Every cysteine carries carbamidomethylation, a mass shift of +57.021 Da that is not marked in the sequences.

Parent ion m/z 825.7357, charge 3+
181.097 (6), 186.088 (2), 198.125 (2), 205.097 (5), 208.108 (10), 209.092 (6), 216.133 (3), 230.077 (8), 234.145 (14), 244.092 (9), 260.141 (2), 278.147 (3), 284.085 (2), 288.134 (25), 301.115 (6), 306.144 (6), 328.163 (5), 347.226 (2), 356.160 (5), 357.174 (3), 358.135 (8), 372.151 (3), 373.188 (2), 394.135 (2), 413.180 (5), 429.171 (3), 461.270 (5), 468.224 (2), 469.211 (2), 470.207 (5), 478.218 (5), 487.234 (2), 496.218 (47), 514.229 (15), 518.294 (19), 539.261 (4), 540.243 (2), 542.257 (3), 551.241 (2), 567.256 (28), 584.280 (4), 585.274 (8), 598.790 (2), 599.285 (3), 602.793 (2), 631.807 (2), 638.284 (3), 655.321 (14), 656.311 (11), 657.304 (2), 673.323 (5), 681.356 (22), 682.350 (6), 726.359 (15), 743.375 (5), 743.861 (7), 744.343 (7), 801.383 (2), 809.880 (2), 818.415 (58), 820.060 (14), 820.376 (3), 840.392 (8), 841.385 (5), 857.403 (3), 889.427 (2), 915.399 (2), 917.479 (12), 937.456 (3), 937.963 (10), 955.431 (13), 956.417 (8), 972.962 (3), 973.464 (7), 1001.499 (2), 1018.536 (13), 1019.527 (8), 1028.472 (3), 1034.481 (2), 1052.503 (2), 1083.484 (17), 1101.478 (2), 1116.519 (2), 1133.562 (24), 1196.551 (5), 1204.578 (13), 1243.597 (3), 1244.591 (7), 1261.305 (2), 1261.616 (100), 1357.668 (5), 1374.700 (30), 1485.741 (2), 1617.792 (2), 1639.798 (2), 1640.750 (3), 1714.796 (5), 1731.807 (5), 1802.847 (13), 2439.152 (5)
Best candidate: QPFGTAAANDQLGADTVHYGNLSK
Confidence: confident, 99%
Mods: none; Chemical formula: C107H163N31O37; Monoisotopic mass: 2474.1826 Da; Precursor mass error: +1.1 ppm; Source protein: Dihydroneopterin aldolase/epimerase domain-containing protein (SMACR_04808, A0A8S8ZRG6); Residues: 59-82; Protein's organism: Sordaria macrospora
Identified fragments: 186.088 int. AN | 198.125 a2 | 205.097 int. FG | 208.108 b2-18 | 209.092 b2-17 | 216.133 y2-18 | 230.077 int. ND | 234.145 y2 | 244.092 int. DQ | 288.134 int. FGT-18 | 301.115 int. AND | 306.144 int. FGT | 328.163 int. AAAN | 347.226 y3 | 356.160 b3-17 | 357.174 int. DQL | 358.135 int. NDQ | 372.151 int. AAND | 373.188 b3 | 413.180 b4-17 | 429.171 int. ANDQ | 461.270 y4 | 514.229 b5-17 | 518.294 y5 | 584.280 b6-18 | 585.274 b6-17 | 602.793 y11(2+) | 655.321 b7-18 | 656.311 b7-17 | 673.323 b7 | 681.356 y6 | 726.359 b8-18 | 743.375 y14-17(2+) | 801.383 y7-17 | 818.415 y7 | 820.060 p-17(3+) | 840.392 b9-18 | 841.385 b9-17 | 857.403 y16-18(2+) | 889.427 b18-17(2+) | 917.479 y8 | 937.456 y18(2+) | 955.431 b10-18 | 956.417 b10-17 | 972.962 y19(2+) | 1001.499 y9-17 | 1018.536 y9 | 1083.484 b11-18 | 1101.478 b11 | 1116.519 y10-17 | 1133.562 y10 | 1196.551 b12-18 | 1204.578 y11 | 1243.597 y12-18 | 1244.591 y12-17 | 1261.616 y12 | 1357.668 y13-17 | 1374.700 y13 | 1485.741 y14-17 | 1617.792 y15 | 1639.798 b17-18 | 1640.750 b17-17 | 1714.796 y16-17 | 1731.807 y16 | 1802.847 y17

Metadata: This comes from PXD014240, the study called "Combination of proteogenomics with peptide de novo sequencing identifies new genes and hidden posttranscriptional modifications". The sample was prepared from Sordaria macrospora. Recorded for this sample: strain: R19027 (wild type); genotype: wild type; genome: PRJNA391581; material: mycelium; time: 7 days; medium: BMM liquid medium; method: trypsin digestion, pH 8. enzyme=trypsin.